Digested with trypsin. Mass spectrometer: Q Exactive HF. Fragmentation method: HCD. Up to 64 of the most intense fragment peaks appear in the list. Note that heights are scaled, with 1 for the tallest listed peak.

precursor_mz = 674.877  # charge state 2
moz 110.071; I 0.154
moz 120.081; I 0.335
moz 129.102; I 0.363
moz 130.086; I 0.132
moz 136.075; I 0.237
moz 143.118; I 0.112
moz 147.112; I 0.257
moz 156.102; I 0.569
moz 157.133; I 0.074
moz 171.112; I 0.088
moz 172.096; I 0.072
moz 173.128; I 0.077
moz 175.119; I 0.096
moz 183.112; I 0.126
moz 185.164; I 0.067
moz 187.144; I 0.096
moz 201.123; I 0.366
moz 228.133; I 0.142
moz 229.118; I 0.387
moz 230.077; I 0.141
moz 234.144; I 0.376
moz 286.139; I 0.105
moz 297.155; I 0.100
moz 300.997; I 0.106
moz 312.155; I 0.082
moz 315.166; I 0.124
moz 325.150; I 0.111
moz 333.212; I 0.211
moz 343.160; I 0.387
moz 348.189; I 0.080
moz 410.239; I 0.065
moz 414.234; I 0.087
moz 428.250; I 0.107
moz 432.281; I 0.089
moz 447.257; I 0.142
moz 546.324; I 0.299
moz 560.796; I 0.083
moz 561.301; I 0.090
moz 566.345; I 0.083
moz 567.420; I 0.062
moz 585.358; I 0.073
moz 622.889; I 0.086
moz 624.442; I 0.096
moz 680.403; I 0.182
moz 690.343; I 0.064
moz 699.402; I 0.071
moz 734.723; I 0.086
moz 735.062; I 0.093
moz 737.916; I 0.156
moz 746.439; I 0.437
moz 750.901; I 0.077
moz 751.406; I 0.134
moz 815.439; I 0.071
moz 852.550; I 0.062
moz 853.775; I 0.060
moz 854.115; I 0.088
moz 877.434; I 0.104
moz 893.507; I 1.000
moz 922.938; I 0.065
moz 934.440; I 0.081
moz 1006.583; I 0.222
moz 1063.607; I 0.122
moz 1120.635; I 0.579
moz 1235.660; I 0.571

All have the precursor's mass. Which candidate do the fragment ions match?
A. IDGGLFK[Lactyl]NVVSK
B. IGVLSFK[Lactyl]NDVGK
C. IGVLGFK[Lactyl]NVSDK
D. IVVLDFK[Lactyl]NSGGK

The answer is A, IDGGLFK[Lactyl]NVVSK.

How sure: strong, 90%
Matched peaks:
147.112 y1
234.144 y2
333.212 y3
432.281 y4
546.324 y5
746.439 y6
893.507 y7
447.257 y7++
1006.583 y8
1063.607 y9
1120.635 y10
1235.660 y11
229.118 b2
286.139 b3
343.160 b4
129.102 y1-H2O
130.086 y1-NH3
325.150 b4-H2O
201.123 a2
315.166 a4
143.118 int. GL-CO
171.112 int. GL
228.133 int. GGL
230.077 int. DGG
348.189 int. FK[Lactyl]
414.234 int. K[Lactyl]NV
561.301 int. FK[Lactyl]NV
120.081 immonium F